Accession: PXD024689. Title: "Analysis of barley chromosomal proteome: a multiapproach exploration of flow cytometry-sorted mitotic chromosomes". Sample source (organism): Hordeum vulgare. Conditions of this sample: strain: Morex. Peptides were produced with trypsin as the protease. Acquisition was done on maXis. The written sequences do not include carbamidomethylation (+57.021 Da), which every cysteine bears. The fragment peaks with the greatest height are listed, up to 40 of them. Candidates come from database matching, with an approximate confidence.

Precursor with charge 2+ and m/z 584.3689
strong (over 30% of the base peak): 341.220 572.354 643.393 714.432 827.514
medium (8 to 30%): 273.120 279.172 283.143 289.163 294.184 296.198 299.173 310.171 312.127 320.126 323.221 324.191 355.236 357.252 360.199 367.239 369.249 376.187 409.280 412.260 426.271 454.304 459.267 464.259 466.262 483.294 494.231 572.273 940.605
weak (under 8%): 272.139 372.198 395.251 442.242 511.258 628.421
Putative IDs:
* INIIAALVAGGR [99%]
PTMs: none
Intensity explained: 65%
Bond coverage: 8 of 11
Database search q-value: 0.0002
Protein: Signal recognition particle subunit SRP72 (LOC123445093, F2DF14)
Protein positions: 152-163
Fragment assignments:
ion	m/z
y3-NH3	272.139
y3	289.163
b3-NH3	324.191
b3	341.220
int AALV	355.236
y4	360.199
int IIAA	369.249
int NIIA	412.260
y5-NH3	442.242
b4	454.304
y5	459.267
y6	572.354
y7	643.393
y8	714.432
y9	827.514
y10	940.605